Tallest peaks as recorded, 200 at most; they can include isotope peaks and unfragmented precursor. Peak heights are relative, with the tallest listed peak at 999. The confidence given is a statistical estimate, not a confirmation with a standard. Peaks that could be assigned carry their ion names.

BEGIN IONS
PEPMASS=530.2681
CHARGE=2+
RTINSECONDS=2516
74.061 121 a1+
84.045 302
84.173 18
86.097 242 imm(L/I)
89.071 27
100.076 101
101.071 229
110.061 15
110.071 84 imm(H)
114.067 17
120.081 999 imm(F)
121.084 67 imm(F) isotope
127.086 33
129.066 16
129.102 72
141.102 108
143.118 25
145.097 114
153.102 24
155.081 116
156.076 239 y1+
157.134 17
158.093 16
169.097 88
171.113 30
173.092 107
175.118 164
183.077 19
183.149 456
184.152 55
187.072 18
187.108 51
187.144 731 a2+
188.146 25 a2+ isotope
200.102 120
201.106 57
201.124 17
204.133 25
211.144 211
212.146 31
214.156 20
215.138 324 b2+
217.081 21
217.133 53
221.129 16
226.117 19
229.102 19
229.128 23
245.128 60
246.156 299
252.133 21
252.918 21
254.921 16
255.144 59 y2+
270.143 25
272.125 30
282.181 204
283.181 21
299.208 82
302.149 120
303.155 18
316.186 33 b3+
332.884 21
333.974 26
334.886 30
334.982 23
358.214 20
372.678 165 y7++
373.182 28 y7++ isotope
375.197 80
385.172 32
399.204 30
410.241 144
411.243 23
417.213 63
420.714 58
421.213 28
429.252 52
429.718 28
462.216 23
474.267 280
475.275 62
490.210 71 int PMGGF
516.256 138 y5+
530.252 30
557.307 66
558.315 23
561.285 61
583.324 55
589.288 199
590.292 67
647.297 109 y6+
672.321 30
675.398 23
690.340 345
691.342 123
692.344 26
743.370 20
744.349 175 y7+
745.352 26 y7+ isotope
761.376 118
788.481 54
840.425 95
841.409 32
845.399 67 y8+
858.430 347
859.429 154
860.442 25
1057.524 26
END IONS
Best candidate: TITPMGGFVH [99%]
Formula: C48H74N12O13S
Share of listed intensity explained: 36%
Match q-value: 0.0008
Source protein: Large ribosomal subunit protein uL3 (RPL3, P14126)
Protein positions: 304-313
Species: Saccharomyces cerevisiae
Order taken from the database: T1-I2, G6-F8

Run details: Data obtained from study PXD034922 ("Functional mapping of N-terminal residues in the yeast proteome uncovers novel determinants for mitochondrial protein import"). The sample under study is from Saccharomyces cerevisiae. Sample details: strain: BY4741; material: cells; genotype: MAK3-protein A tagged; treatment: bait Mak3p (NatC); extract: IgG affinity purification of translating ribosomes (sel-TRAP). Peptides were produced with trypsin as the protease. Instrument: Q Exactive, HCD.